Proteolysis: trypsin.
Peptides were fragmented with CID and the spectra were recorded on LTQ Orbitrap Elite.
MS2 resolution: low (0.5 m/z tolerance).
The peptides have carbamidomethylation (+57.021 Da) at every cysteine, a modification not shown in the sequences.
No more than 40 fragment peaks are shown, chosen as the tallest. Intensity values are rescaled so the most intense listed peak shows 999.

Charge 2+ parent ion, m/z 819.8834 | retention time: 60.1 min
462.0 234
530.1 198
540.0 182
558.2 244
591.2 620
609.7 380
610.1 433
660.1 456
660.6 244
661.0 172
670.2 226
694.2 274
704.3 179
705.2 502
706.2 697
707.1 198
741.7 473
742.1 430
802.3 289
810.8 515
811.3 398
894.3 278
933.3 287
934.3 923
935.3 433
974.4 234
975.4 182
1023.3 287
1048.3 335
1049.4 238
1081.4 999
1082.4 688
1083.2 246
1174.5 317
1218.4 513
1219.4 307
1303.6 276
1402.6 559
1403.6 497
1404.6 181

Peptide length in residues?
The peptide is 14 residues long.

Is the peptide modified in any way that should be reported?
No, none to report.

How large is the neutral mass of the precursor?
1637.752 Da, where the mass equals 2 times (m/z − 1.00728).

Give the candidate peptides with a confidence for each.
GVYTHFLDDEGMVR, probability 0.99

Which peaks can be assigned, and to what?
y(4) 462.0; y(5) 591.2; y(6) 706.2; y(8) 934.3; y(9) 1081.4; y(10) 1218.4; y(10)^2 609.7; y(11)^2 660.1; y(12)^2 741.7; b(5) 558.2; b(6) 705.2; b(8) 933.3; b(9) 1048.3; b(5)-H2O 540.0; a(5) 530.1; p-H2O^2 810.8; y(6) M+1 707.1; y(8) M+1 935.3; b(9) M+1 1049.4; y(9) M+1 1082.4; y(10) M+1 1219.4

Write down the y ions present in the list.
y4, y5, y6, y8, y9, y10, y11 and y12.